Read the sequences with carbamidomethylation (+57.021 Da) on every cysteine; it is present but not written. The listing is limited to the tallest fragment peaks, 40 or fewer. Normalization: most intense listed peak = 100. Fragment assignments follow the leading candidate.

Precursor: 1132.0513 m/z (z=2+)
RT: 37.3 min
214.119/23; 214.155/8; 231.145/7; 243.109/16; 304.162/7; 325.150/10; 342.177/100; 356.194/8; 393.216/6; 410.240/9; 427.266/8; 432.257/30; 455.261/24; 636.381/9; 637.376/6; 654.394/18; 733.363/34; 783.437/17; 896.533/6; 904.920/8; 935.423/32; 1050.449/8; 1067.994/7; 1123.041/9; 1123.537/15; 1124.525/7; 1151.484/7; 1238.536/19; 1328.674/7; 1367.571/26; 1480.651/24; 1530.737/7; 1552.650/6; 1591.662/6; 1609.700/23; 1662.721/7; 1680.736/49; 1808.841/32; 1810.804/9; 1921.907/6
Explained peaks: 432.257 y3; 733.363 y5; 935.423 y7; 1050.449 y8; 1238.536 y10; 1367.571 y11; 1480.651 y12; 1609.700 y13; 1680.736 y14; 1808.841 y15; 904.920 y15++; 1921.907 y16; 214.119 b2; 342.177 b3; 455.261 b4; 654.394 b6; 783.437 b7; 1328.674 b12; 1530.737 b14; 1662.721 y14-H2O; 325.150 b3-NH3; 636.381 b6-H2O; 427.266 a4; 1123.041 precursor-H2O++; 1123.537 precursor-NH3++; 243.109 int(NQ); 356.194 int(NQI)
Peptide matches:
* VNQIKAEIESTDSDWDREK (prob. 99%)
Elemental formula: C95H151N27O37; Theoretical neutral mass: 2262.0764 Da; Precursor error: +5.1 ppm; Bonds covered: 12 of 18; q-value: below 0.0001; Protein's organism: Streptomyces peucetius; Neutral mass: 2262.088 Da; Order not shown by the fragments: V1-N2, S10-T11, S13-D14, W15-D16, R17-K19

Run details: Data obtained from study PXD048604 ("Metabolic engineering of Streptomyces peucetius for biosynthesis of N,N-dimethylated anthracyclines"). Sample source (organism): Streptomyces peucetius subsp. caesius. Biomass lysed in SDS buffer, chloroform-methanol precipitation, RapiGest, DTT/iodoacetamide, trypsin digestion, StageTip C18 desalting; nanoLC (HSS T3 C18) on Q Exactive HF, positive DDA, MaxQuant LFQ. Proteolysis was carried out with trypsin. The instrument was Q Exactive HF, and the fragmentation method was HCD.